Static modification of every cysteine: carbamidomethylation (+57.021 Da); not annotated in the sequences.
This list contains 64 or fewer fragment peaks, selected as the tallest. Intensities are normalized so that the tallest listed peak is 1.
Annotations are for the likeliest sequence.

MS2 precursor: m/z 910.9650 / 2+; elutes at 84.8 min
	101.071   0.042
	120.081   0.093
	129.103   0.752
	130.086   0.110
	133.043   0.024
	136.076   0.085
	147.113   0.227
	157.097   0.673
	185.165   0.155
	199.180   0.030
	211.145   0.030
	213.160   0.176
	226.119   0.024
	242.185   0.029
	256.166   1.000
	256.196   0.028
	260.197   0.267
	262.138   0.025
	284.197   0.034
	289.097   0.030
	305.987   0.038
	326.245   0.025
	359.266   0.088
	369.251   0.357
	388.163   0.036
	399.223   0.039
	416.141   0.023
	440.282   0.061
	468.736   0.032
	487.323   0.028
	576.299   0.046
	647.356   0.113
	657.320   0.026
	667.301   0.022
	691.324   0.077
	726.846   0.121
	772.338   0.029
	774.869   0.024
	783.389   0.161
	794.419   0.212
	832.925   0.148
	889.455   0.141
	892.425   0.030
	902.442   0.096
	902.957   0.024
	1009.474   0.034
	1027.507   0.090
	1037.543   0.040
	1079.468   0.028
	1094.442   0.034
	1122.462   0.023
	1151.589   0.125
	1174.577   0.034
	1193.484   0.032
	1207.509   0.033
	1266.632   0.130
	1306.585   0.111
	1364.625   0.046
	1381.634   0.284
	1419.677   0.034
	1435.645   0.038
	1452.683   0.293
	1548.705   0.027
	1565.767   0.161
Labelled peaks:
| m/z | ion |
|---|---|
| 101.071 | imm. Q |
| 120.081 | imm. F |
| 129.103 | a1+ |
| 130.086 | y1-NH3+ |
| 133.043 | imm. C(cam) |
| 147.113 | y1+ |
| 157.097 | b1+ |
| 185.165 | internal VL-CO |
| 213.160 | internal VL |
| 242.185 | y2-H2O+ |
| 256.166 | b2+ |
| 260.197 | y2+ |
| 284.197 | internal VLA |
| 289.097 | internal CQ |
| 359.266 | y3+ |
| 369.251 | b3+ |
| 388.163 | internal CQV |
| 399.223 | internal VLAD |
| 416.141 | internal ADDN |
| 487.323 | y4+ |
| 576.299 | y9++ |
| 647.356 | y5+ |
| 691.324 | y11++ |
| 726.846 | y12++ |
| 774.869 | y13-NH3++ |
| 783.389 | y13++ |
| 794.419 | y6+ |
| 832.925 | y14++ |
| 892.425 | y7-NH3+ |
| 1027.507 | b9+ |
| 1037.543 | y8+ |
| 1151.589 | y9+ |
| 1174.577 | b10+ |
| 1364.625 | y11-NH3+ |
| 1381.634 | y11+ |
| 1435.645 | y12-NH3+ |
| 1452.683 | y12+ |
| 1565.767 | y13+ |
Interpretation: (carb)-IVLADDNKDFCQVLK
Confidence: fairly high
Modifications: carbamylation on the N-terminus; Molecular formula: C79H129N21O26S; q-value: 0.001; Neutral mass: 1819.915 Da

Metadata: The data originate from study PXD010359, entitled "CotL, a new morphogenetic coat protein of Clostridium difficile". Taxon: Clostridioides difficile 630. The sample: strain: 630; material: spores; extract: total spore proteins, urea 8 M. Digested with trypsin. Fragment spectra were generated by HCD and measured on Q Exactive HF.